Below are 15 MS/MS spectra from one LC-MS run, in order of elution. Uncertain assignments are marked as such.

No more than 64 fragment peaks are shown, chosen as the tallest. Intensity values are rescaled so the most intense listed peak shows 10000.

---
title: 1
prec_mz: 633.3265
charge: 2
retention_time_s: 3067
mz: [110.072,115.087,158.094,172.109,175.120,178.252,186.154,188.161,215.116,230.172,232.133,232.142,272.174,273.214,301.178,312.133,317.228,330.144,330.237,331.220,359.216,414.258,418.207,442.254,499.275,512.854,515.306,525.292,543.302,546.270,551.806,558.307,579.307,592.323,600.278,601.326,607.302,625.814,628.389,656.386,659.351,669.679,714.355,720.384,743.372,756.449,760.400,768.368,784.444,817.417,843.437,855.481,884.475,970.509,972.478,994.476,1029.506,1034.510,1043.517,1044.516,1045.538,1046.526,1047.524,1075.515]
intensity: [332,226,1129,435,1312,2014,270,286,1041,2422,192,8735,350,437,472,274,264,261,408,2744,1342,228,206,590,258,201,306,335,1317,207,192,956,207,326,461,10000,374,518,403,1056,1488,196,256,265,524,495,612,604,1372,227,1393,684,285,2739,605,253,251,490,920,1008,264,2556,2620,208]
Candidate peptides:
1. [TMT6plex]-EM[Oxidation]TLQADGR 99%
Marked peaks: 175.120 [y1]; 232.142 [y2]; 418.207 [y4]; 546.270 [y5]; 659.351 [y6]; 760.400 [y7]; 359.216 [b1]; 607.302 [b3]; 720.384 [b4]; 1034.510 [b7]; 158.094 [y1-17]; 215.116 [y2-17]; 330.144 [y3-17]; 743.372 [y7-17]; 843.437 [y8-64]; 442.254 [b2-64]; 543.302 [b3-64]; 656.386 [b4-64]; 784.444 [b5-64]; 855.481 [b6-64]; 970.509 [b7-64]; 331.220 [a1]; 579.307 [a3]; 601.326 [precursor-64^2]; 230.172 [whole tag]

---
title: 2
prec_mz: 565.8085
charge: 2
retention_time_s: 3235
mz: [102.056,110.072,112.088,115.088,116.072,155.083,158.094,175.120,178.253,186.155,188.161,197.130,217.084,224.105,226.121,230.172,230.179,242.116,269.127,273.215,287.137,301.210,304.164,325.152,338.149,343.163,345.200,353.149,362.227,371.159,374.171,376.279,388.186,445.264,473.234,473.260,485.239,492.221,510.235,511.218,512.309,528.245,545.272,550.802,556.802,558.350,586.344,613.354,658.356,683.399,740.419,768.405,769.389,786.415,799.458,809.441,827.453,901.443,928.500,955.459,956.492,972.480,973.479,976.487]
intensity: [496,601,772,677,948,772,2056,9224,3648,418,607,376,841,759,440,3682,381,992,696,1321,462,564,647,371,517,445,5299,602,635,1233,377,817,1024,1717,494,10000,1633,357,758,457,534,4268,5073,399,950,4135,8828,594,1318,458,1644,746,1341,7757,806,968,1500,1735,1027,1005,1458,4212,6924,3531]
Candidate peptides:
1. [TMT6plex]-N[Deamidated]QLPGSER 99%
Marked peaks: 175.120 [y1]; 304.164 [y2]; 545.272 [y5]; 658.356 [y6]; 786.415 [y7]; 345.200 [b1]; 473.260 [b2]; 586.344 [b3]; 683.399 [b4]; 740.419 [b5]; 827.453 [b6]; 956.492 [b7]; 158.094 [y1-17]; 287.137 [y2-17]; 374.171 [y3-17]; 528.245 [y5-17]; 768.405 [y7-18]; 769.389 [y7-17]; 809.441 [b6-18]; 445.264 [a2]; 558.350 [a3]; 799.458 [a6]; 928.500 [a7]; 556.802 [precursor-18^2]; 155.083 [int. PG]; 217.084 [int. SE]; 224.105 [int. PGS-18]; 242.116 [int. PGS]; 371.159 [int. PGSE]; 102.056 [imm(E)]; 112.088 [imm(R-17)]; 230.172 [whole tag]

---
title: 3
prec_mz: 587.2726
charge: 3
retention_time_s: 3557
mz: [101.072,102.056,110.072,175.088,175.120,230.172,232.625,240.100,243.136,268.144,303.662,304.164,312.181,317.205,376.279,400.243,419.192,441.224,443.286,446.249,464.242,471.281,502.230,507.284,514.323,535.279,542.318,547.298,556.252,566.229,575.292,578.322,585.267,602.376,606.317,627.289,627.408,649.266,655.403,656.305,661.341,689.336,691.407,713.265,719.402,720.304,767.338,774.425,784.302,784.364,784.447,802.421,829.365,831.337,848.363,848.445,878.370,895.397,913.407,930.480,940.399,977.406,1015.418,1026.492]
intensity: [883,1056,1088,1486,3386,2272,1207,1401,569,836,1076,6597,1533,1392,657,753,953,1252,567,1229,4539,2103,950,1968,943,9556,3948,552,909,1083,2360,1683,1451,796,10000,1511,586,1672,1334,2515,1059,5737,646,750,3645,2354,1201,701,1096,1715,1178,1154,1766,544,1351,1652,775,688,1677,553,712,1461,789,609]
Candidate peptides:
1. [TMT6plex]-SM[Oxidation]AAIEQAMM[Dioxidation]DER 50%
2. [TMT6plex]-SM[Oxidation]AAIEQAM[Dioxidation]MDER 40%
The fragments leave the site open.
Marked peaks (best match): 175.120 [y1]; 304.164 [y2]; 419.192 [y3]; 713.265 [y5]; 784.302 [y6]; 317.205 [b1]; 464.242 [b2]; 535.279 [b3]; 606.317 [b4]; 719.402 [b5]; 848.445 [b6]; 400.243 [b2-64]; 471.281 [b3-64]; 542.318 [b4-64]; 655.403 [b5-64]; 784.447 [b6-64]; 507.284 [a3]; 578.322 [a4]; 691.407 [a5]; 101.072 [imm(Q)]; 102.056 [imm(E)]; 230.172 [whole tag]

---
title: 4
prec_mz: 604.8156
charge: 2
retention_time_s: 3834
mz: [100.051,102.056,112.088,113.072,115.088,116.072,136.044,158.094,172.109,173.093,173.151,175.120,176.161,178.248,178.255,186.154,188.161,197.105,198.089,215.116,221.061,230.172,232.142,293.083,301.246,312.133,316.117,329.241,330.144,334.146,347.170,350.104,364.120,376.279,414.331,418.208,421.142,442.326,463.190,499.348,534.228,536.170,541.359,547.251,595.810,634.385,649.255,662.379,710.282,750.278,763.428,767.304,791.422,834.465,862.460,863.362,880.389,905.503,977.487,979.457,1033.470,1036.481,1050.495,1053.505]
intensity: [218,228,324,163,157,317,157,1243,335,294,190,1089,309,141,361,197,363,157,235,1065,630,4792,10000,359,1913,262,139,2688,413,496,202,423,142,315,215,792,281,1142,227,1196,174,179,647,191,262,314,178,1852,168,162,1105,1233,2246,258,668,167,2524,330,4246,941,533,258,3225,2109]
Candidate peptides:
1. [TMT6plex]-VLGM[Dioxidation]EADGR 90%
Marked peaks: 175.120 [y1]; 232.142 [y2]; 347.170 [y3]; 418.208 [y4]; 547.251 [y5]; 710.282 [y6]; 767.304 [y7]; 880.389 [y8]; 329.241 [b1]; 442.326 [b2]; 499.348 [b3]; 662.379 [b4]; 791.422 [b5]; 862.460 [b6]; 977.487 [b7]; 158.094 [y1-17]; 215.116 [y2-17]; 330.144 [y3-17]; 750.278 [y7-17]; 863.362 [y8-17]; 301.246 [a1]; 414.331 [a2]; 634.385 [a4]; 763.428 [a5]; 834.465 [a6]; 595.810 [precursor-18^2]; 221.061 [int. GM[Dioxidation]]; 293.083 [int. M[Dioxidation]E]; 316.117 [int. EAD]; 334.146 [int. LGM[Dioxidation]]; 350.104 [int. GM[Dioxidation]E]; 364.120 [int. M[Dioxidation]EA]; 421.142 [int. GM[Dioxidation]EA]; 463.190 [int. LGM[Dioxidation]E]; 102.056 [imm(E)]; 112.088 [imm(R-17)]; 230.172 [whole tag]

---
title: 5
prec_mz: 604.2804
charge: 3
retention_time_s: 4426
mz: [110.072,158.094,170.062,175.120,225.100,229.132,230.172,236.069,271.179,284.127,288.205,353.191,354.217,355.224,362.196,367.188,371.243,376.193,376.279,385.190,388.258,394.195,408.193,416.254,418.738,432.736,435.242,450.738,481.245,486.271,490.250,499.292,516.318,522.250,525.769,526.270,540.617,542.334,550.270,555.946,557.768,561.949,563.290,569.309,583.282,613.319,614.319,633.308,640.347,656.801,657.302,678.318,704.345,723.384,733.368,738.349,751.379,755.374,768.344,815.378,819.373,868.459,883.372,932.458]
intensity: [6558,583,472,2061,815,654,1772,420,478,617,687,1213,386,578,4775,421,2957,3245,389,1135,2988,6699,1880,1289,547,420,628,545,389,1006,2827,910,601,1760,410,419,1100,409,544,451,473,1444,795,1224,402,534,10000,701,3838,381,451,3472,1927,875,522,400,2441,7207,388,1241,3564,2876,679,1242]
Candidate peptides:
1. [TMT6plex]-WM[Oxidation]DHLDAM[Dioxidation]DMLR 65%
2. [TMT6plex]-WM[Oxidation]DHLDAMDM[Dioxidation]LR 20%
The fragments leave the site open.
Marked peaks (best match): 175.120 [y1]; 288.205 [y2]; 768.344 [y6]; 883.372 [y7]; 416.254 [b1]; 563.290 [b2]; 678.318 [b3]; 815.378 [b4]; 408.193 [b4^2]; 522.250 [b6^2]; 557.768 [b7^2]; 158.094 [y1-17]; 271.179 [y2-17]; 499.292 [b2-64]; 614.319 [b3-64]; 751.379 [b4-64]; 388.258 [a1]; 110.072 [imm(H)]; 230.172 [whole tag]

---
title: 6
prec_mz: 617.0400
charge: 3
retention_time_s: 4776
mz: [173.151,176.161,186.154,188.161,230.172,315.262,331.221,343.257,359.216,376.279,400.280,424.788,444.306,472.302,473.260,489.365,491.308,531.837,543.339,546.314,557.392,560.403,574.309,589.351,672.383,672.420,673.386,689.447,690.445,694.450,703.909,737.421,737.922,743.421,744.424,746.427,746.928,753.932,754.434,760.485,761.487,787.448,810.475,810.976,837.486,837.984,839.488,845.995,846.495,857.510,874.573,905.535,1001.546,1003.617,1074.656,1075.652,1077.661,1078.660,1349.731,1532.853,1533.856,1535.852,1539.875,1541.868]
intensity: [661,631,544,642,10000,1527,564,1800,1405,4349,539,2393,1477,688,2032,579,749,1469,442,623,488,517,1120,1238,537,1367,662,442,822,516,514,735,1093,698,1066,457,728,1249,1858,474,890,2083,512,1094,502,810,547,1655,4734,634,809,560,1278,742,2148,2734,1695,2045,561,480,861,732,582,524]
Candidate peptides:
1. [TMT6plex]-ITIDDVDK[TMT6plex]DK[TMT6plex] 99%
Marked peaks: 376.279 [y1]; 491.308 [y2]; 424.788 [y3^2]; 531.837 [y5^2]; 589.351 [y6^2]; 753.932 [y9^2]; 343.257 [b1]; 444.306 [b2]; 557.392 [b3]; 672.420 [b4]; 787.448 [b5]; 1001.546 [b7]; 737.421 [b9^2]; 315.262 [a1]; 230.172 [whole tag]; 737.922 [b9^2+i]; 754.434 [y9^2+i]

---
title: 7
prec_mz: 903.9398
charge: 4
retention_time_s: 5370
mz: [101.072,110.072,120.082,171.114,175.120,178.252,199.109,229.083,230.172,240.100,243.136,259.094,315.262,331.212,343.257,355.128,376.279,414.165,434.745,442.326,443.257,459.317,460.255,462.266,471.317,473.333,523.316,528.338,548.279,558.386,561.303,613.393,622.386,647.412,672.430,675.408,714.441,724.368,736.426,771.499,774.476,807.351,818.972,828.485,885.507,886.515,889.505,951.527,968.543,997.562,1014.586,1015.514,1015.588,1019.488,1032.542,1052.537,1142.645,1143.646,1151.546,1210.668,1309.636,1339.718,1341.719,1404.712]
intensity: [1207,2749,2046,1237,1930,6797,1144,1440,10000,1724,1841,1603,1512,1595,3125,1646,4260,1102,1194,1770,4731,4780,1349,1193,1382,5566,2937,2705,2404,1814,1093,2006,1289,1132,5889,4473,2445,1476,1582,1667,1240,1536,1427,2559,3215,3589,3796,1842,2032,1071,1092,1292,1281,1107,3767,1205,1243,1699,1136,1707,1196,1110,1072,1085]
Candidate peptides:
1. [TMT6plex]-IGAGFVDM[Dioxidation]EQIQTHPTVNPTDQTM[Oxidation]YTEGVR 25%
Marked peaks: 175.120 [y1]; 331.212 [y3]; 460.255 [y4]; 561.303 [y5]; 724.368 [y6]; 343.257 [b1]; 471.317 [b3]; 528.338 [b4]; 675.408 [b5]; 774.476 [b6]; 889.505 [b7]; 1052.537 [b8]; 1309.636 [b10]; 1151.546 [y10-64]; 1404.712 [b11-18]; 315.262 [a1]; 647.412 [a5]; 101.072 [imm(Q)]; 110.072 [imm(H)]; 120.082 [imm(F)]; 230.172 [whole tag]

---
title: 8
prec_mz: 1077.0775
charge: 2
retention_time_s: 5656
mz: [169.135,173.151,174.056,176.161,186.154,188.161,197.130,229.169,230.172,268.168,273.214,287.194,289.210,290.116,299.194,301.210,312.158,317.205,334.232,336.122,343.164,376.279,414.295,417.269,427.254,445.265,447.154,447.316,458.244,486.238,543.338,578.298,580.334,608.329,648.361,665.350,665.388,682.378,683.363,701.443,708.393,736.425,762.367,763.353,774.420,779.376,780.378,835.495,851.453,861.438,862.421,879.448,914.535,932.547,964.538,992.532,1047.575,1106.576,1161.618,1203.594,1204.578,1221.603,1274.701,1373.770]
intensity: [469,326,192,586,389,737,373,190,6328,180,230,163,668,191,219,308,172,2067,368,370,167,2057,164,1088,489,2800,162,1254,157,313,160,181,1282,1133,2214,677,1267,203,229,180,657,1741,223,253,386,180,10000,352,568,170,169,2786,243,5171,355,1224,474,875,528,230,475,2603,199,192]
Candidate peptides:
1. [TMT6plex]-SQYGDVINDPVAW[Dioxidation]AK[TMT6plex] 90%
Marked peaks: 376.279 [y1]; 447.316 [y2]; 665.388 [y3]; 736.425 [y4]; 835.495 [y5]; 932.547 [y6]; 1047.575 [y7]; 1161.618 [y8]; 1274.701 [y9]; 1373.770 [y10]; 317.205 [b1]; 445.265 [b2]; 608.329 [b3]; 665.350 [b4]; 780.378 [b5]; 879.448 [b6]; 992.532 [b7]; 1106.576 [b8]; 1221.603 [b9]; 648.361 [y3-17]; 427.254 [b2-18]; 762.367 [b5-18]; 763.353 [b5-17]; 861.438 [b6-18]; 862.421 [b6-17]; 1203.594 [b9-18]; 1204.578 [b9-17]; 289.210 [a1]; 417.269 [a2]; 580.334 [a3]; 851.453 [a6]; 964.538 [a7]; 169.135 [int. PV-28]; 197.130 [int. PV]; 268.168 [int. PVA]; 290.116 [int. AW[Dioxidation]]; 312.158 [int. DPV]; 336.122 [int. YGD]; 343.164 [int. IND]; 486.238 [int. PVAW[Dioxidation]]; 230.172 [whole tag]

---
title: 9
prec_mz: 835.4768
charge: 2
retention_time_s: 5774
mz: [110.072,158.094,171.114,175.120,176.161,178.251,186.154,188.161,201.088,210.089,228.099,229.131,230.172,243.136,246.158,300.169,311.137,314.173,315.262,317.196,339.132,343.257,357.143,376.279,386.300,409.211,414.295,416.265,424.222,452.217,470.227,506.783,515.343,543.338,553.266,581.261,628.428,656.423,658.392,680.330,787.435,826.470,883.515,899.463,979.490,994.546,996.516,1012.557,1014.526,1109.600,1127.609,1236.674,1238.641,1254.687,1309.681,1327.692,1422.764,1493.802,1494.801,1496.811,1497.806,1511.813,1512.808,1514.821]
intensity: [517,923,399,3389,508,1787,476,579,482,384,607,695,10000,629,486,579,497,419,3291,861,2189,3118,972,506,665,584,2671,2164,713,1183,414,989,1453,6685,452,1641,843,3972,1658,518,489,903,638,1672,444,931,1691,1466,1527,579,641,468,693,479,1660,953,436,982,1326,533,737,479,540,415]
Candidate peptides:
1. [TMT6plex]-IAELP[Oxidation]NEIEVAAR 75%
Marked peaks: 175.120 [y1]; 246.158 [y2]; 317.196 [y3]; 416.265 [y4]; 658.392 [y6]; 787.435 [y7]; 1014.526 [y9]; 1127.609 [y10]; 1327.692 [y12]; 343.257 [b1]; 414.295 [b2]; 543.338 [b3]; 656.423 [b4]; 883.515 [b6]; 1012.557 [b7]; 1254.687 [b9]; 158.094 [y1-17]; 229.131 [y2-17]; 300.169 [y3-17]; 996.516 [y9-18]; 1109.600 [y10-18]; 1238.641 [y11-18]; 1309.681 [y12-18]; 994.546 [b7-18]; 1236.674 [b9-18]; 315.262 [a1]; 386.300 [a2]; 515.343 [a3]; 628.428 [a4]; 826.470 [precursor-18^2]; 171.114 [int. VA]; 201.088 [int. AE]; 228.099 [int. P[Oxidation]N]; 243.136 [int. EL]; 314.173 [int. AEL]; 339.132 [int. P[Oxidation]NE-18]; 357.143 [int. P[Oxidation]NE]; 470.227 [int. ELP[Oxidation]N]; 230.172 [whole tag]

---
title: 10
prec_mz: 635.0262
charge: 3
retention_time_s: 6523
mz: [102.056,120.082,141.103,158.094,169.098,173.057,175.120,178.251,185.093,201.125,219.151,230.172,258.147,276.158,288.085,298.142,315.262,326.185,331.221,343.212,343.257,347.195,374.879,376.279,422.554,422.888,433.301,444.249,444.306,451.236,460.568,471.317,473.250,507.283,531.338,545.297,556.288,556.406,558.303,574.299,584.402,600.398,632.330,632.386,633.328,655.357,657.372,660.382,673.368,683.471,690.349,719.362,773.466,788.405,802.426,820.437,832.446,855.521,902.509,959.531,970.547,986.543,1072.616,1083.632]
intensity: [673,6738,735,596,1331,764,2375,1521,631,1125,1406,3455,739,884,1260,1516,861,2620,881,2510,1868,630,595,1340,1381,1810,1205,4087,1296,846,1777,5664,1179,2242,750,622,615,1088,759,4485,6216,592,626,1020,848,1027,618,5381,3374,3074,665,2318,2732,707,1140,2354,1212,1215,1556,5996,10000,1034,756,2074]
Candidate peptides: unidentified

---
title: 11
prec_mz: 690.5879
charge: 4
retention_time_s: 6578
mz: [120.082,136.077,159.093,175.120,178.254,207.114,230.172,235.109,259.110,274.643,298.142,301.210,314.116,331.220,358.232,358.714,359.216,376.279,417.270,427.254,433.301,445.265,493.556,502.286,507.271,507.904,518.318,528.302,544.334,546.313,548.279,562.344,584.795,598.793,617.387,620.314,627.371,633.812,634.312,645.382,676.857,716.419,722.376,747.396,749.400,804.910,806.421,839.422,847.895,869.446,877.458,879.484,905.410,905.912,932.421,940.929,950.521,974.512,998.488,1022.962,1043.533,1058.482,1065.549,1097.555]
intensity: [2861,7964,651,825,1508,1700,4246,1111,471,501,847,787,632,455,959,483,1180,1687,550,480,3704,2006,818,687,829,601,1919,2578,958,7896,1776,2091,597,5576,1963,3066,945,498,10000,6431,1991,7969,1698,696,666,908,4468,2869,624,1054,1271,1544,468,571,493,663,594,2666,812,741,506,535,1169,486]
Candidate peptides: no reliable match

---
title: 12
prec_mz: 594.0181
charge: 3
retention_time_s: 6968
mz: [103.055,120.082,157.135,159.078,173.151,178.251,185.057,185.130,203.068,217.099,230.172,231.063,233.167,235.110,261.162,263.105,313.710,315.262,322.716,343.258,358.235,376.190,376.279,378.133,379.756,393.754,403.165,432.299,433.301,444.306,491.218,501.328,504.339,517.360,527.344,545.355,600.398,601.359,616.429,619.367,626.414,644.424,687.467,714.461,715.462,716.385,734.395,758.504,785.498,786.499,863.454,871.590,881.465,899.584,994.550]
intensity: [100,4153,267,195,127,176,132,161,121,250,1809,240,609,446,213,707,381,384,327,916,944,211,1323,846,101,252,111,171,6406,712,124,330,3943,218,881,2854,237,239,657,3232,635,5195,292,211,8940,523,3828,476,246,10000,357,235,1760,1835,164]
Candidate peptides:
1. [TMT6plex]-ITTVAALFDDAGK[TMT6plex] 99%
Marked peaks: 376.279 [y1]; 433.301 [y2]; 504.339 [y3]; 619.367 [y4]; 734.395 [y5]; 881.465 [y6]; 994.550 [y7]; 343.258 [b1]; 444.306 [b2]; 545.355 [b3]; 644.424 [b4]; 715.462 [b5]; 786.499 [b6]; 899.584 [b7]; 601.359 [y4-18]; 716.385 [y5-18]; 863.454 [y6-18]; 527.344 [b3-18]; 626.414 [b4-18]; 315.262 [a1]; 517.360 [a3]; 616.429 [a4]; 687.467 [a5]; 758.504 [a6]; 871.590 [a7]; 157.135 [int. AL-28]; 185.130 [int. AL]; 203.068 [int. DD-28]; 231.063 [int. DD]; 233.167 [int. LF-28]; 235.110 [int. FD-28]; 261.162 [int. LF]; 263.105 [int. FD]; 376.190 [int. LFD]; 378.133 [int. FDD]; 491.218 [int. LFDD]; 120.082 [imm(F)]; 230.172 [whole tag]

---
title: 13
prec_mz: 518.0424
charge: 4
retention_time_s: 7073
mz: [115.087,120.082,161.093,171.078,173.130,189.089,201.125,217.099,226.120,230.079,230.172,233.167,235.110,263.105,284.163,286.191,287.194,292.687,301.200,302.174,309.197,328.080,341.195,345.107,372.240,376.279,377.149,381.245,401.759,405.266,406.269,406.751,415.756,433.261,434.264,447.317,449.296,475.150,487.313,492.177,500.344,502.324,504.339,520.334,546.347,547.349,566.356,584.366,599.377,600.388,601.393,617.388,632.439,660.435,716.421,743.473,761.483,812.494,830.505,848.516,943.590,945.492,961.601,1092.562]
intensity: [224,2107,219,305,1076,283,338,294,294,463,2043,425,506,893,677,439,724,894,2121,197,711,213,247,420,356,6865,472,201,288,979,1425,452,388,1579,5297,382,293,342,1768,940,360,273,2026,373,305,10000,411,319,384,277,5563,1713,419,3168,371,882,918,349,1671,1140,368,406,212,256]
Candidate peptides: unidentified

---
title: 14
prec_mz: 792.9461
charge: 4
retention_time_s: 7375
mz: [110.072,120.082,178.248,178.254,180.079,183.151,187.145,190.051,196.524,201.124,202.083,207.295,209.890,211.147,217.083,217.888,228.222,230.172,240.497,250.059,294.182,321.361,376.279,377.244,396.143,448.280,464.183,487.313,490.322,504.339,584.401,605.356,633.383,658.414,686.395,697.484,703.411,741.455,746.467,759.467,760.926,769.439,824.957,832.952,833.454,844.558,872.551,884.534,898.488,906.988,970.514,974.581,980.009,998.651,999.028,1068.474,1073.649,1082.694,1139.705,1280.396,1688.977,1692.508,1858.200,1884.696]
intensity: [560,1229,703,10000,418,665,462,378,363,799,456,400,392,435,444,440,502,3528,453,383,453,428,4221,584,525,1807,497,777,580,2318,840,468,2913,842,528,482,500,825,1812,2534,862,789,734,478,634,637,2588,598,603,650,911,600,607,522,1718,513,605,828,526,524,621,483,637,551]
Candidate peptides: unknown

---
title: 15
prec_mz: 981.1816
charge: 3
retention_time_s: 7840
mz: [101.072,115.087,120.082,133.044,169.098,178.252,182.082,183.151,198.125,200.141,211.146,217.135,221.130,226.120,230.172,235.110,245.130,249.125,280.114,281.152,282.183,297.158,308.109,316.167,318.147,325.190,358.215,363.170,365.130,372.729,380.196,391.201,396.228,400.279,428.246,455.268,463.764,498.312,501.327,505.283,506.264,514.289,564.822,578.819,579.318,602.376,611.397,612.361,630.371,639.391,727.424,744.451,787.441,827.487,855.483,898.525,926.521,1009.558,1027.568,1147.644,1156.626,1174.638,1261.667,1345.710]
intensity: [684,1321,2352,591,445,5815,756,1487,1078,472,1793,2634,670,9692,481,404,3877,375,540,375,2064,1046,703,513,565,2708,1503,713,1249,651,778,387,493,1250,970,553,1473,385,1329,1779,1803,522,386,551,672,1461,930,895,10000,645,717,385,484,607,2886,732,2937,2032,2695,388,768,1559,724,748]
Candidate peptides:
1. [TMT6plex]-GITEPQATFSTC[Carbamidomethyl]FGAPFLPLAPQVY 99%
Marked peaks: 182.082 [y1]; 281.152 [y2]; 506.264 [y4]; 787.441 [y7]; 400.279 [b2]; 501.327 [b3]; 630.371 [b4]; 727.424 [b5]; 855.483 [b6]; 926.521 [b7]; 1027.568 [b8]; 1174.638 [b9]; 1261.667 [b10]; 391.201 [y3-18]; 612.361 [b4-18]; 1009.558 [b8-18]; 1156.626 [b9-18]; 602.376 [a4]; 827.487 [a6]; 898.525 [a7]; 226.120 [int. GAP]; 282.183 [int. PLA]; 297.158 [int. PQA]; 316.167 [int. APF]; 325.190 [int. PQV]; 358.215 [int. PFL]; 365.130 [int. C[Carbamidomethyl]FG]; 396.228 [int. APQV]; 455.268 [int. PFLP]; 639.391 [int. PFLPLA]; 101.072 [imm(Q)]; 120.082 [imm(F)]; 133.044 [imm(C(cam))]; 230.172 [whole tag]

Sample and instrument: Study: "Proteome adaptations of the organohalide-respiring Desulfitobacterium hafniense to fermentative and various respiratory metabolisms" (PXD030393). Sample organism: Desulfitobacterium hafniense DCB-2. The digesting enzyme was trypsin. Fragment spectra were generated by HCD and measured on Orbitrap Fusion Lumos.